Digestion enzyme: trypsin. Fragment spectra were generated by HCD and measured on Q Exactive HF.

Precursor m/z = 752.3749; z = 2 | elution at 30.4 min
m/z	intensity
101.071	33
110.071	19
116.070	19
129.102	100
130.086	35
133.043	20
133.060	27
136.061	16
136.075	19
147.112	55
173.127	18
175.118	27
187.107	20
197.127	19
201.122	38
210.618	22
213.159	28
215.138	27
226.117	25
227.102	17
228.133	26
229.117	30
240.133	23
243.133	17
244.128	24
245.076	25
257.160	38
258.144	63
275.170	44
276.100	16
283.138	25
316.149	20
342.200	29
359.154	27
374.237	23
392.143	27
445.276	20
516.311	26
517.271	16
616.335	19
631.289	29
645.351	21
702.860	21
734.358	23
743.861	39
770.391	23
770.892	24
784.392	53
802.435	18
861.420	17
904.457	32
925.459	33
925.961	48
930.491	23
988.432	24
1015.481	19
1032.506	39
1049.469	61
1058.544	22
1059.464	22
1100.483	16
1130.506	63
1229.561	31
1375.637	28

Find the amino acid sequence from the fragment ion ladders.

The 2+ precursor ion, m/z 752.3749, has neutral mass 1502.735 Da.

In the y series, reading runs from the C-terminus and begins at water plus a proton (19.018):
y1 147.112: +128.094 = K
y2 275.170: +128.058 = Q
y3 374.237: +99.067 = V
y4 445.276: +71.039 = A
y5 516.311: +71.035 = A
y6 645.351: +129.040 = E
y8 904.457: +259.106 = maybe C(+57.02) + V, or M + Q; order not shown
y9 1032.506: +128.049 = Q
y? 1375.637: +343.131 = a gap (residues unknown)
From the final y ion to the whole peptide (MH+): 128.11 = K

For the b series, read from the N-terminus and start from a proton (1.007):
b2 244.128: +243.121 = maybe D + K, or G + W, or R + S; order not shown
b3 359.154: +115.026 = D
b? 988.432: +629.278 = a gap (residues unknown)
b? 1059.464: +71.032 = A
b? 1130.506: +71.042 = A
b? 1229.561: +99.055 = V
Taking water and the last b ion from MH+ leaves 256.17 = maybe K + K, or K + Q; order not shown

Across the two ladders, b 244.128 to the complement of y 1375.637: 115.02 = D
Across the two ladders, b 359.154 to the complement of y 1032.506: 113.09 = L/I

Partial sequence: KDDLQ(259.106 Da)EAAVQK. Each L may be isoleucine.

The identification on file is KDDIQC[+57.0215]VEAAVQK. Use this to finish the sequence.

259.106 = C[+57.0215]V (calculated 259.099)
The whole peptide comes to 1502.740 Da, against 1502.735 measured.

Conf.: 99%
Annotation:
147.112 → y1+
275.170 → y2+
374.237 → y3+
445.276 → y4+
516.311 → y5+
645.351 → y6+
904.457 → y8+
1032.506 → y9+
1375.637 → y12+
244.128 → b2+
359.154 → b3+
988.432 → b8+
1059.464 → b9+
1130.506 → b10+
1229.561 → b11+
129.102 → y1-H2O+
130.086 → y1-NH3+
257.160 → y2-H2O+
258.144 → y2-NH3+
1015.481 → y9-NH3+
226.117 → b2-H2O+
227.102 → b2-NH3+
743.861 → p-NH3++
101.071 → immonium Q
133.043 → immonium C(cam)